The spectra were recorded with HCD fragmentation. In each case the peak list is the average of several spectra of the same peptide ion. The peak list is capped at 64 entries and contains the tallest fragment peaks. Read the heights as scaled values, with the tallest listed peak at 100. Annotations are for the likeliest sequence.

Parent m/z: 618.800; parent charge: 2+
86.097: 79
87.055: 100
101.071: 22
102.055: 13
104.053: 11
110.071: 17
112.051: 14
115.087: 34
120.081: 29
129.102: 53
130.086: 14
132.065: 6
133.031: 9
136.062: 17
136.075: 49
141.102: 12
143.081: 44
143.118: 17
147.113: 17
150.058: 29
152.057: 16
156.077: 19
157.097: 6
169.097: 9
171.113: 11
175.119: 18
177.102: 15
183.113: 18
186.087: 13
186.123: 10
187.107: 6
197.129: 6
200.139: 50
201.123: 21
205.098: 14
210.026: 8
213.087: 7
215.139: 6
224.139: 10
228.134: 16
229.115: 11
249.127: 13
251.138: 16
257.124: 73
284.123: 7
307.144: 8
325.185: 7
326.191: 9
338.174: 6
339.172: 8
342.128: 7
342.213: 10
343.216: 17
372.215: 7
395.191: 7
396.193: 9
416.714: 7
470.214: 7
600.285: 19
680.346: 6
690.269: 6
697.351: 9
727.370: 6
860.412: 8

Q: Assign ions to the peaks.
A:
- y1 +M, 150.058
- y2 +V, 249.127
- b2 +LG, 171.113
- b7, 697.351
- b8 +Y, 860.412
- a2, 143.118
- int(PDE), 342.128
- int(PDEGYQ), 690.269
- immonium L/I, 86.097
- immonium Q, 101.071
- immonium E, 102.055
- immonium M, 104.053
- immonium Y, 136.075

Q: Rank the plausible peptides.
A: LGKPDEGYQVM - 0.99

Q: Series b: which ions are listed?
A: b2, b7 and b8.

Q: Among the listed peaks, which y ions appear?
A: y1 and y2.

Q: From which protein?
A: HTH-type transcriptional activator TtdR (ttdR, P45463), residues 300 to 310.

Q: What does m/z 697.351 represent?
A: The peak at m/z 697.351 comes from b7, that is, the first 7 residues (LGKPDEG), charge 1+.